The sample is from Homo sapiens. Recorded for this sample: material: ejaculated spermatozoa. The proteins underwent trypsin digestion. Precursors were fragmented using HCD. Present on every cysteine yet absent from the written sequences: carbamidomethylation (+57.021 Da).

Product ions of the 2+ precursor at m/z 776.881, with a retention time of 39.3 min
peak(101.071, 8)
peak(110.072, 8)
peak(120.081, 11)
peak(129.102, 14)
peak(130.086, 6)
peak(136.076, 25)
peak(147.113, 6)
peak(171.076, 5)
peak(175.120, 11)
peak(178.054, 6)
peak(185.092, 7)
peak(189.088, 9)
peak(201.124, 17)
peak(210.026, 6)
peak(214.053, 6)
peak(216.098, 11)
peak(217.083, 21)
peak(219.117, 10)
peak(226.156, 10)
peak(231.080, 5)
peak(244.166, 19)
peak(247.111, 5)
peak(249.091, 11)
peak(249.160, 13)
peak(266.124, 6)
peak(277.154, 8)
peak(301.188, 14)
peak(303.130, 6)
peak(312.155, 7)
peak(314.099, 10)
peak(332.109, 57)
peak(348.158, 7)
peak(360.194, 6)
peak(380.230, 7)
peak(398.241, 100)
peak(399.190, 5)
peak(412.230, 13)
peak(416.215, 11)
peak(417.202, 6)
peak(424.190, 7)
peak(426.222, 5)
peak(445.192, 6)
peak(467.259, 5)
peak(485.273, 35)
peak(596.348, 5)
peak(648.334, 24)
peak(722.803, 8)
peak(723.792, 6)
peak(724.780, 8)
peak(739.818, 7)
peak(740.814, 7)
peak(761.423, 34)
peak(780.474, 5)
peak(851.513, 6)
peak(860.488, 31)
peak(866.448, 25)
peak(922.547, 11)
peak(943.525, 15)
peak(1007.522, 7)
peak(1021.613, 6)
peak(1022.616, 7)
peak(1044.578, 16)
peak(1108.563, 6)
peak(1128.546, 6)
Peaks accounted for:
  147.113 y1 +K
  244.166 y2 +P
  301.188 y3 +G
  398.241 y4 +P
  485.273 y5 +S
  648.334 y6 +Y
  761.423 y7 +L
  860.488 y8 +V
  1007.522 y9 +M(+15.99)
  1108.563 y10 +T
  217.083 b2 +TD
  332.109 b3 +D
  445.192 b4 +L
  129.102 y1-H2O
  130.086 y1-NH3
  226.156 y2-H2O
  380.230 y4-H2O
  467.259 y5-H2O
  943.525 y9-CH4SO
  1044.578 y10-CH4SO
  314.099 b3-H2O
  189.088 a2
  185.092 int SP
  219.117 int M(+15.99)V-CO
  231.080 int TM(+15.99)-H2O
  247.111 int M(+15.99)V
  249.091 int TM(+15.99)
  249.160 int LY-CO
  277.154 int LY
  348.158 int TM(+15.99)V
  360.194 int M(+15.99)VL
  136.076 Imm-Y
Peptide: TDDLTM(+15.99)VLYSPGPK (prob. 99%)
Mods: oxidation on M6; Calculated monoisotopic mass: 1551.7491 Da; Intensity explained: 68%; Neutral mass: 1551.747 Da; Order taken from the database: T1-D2